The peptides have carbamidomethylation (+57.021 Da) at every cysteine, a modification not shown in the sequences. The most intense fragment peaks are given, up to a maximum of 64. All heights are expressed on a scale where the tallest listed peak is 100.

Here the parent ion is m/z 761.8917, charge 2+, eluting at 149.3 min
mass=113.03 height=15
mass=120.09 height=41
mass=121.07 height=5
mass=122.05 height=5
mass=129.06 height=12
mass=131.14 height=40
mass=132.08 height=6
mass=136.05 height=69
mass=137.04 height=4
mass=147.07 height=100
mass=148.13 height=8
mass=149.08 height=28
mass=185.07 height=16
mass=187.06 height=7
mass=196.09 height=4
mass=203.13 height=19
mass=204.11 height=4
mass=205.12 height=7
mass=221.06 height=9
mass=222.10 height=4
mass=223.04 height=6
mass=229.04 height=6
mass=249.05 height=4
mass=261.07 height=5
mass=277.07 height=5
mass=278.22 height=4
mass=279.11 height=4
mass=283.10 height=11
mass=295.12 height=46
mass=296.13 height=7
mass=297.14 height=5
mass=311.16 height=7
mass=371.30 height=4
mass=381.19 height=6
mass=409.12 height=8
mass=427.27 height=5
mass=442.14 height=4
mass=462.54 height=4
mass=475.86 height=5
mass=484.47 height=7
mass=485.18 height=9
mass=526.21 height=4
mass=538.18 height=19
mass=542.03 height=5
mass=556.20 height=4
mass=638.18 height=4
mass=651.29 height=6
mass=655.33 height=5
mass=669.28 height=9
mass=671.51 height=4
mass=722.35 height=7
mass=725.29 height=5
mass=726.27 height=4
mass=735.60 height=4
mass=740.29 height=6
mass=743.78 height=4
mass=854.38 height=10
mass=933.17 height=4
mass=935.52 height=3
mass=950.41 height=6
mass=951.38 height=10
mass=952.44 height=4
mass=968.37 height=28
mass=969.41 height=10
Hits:
* EPSLELANNLFYL (confidence 99%)
Modified residues: none | Theoretical neutral mass: 1521.7715 Da | Precursor mass error: -1.7 ppm | Cleavages seen: 7 of 12 | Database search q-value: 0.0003 | Protein: Piwi-like protein 4 (Piwil4, Q8CGT6) | Residues: 836-848 | Species: Mus musculus | Neutral mass: 1521.769 Da | Stretches of unproven order: E1-L4, L6-A7
Labelled peaks: immonium F 120.09 | y1 132.08 | immonium Y 136.05 | y2-H2O 277.07 | y2 295.12 | b4-H2O 409.12 | b4 427.27 | y3 442.14 | b5-H2O 538.18 | b5 556.20 | y5 or b6 669.28 | b7-H2O 722.35 | b7 740.29 | y7 or b8 854.38 | b9-NH3 951.38 | b9-NH3 isotope 952.44 | b9 968.37 | b9 isotope 969.41

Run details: Organism(s): Mus musculus. Conditions of this sample: material: foetal testis; time: embryonic day 16.5; genotype: Spocd1 HA-tagged (Spocd1HA/+); treatment: benzonase; extract: anti-HA immunoprecipitation. Digestion was done with trypsin. The instrument was Orbitrap Fusion Lumos, and the fragmentation method was HCD. Expect fragment mass errors of up to 0.5 m/z.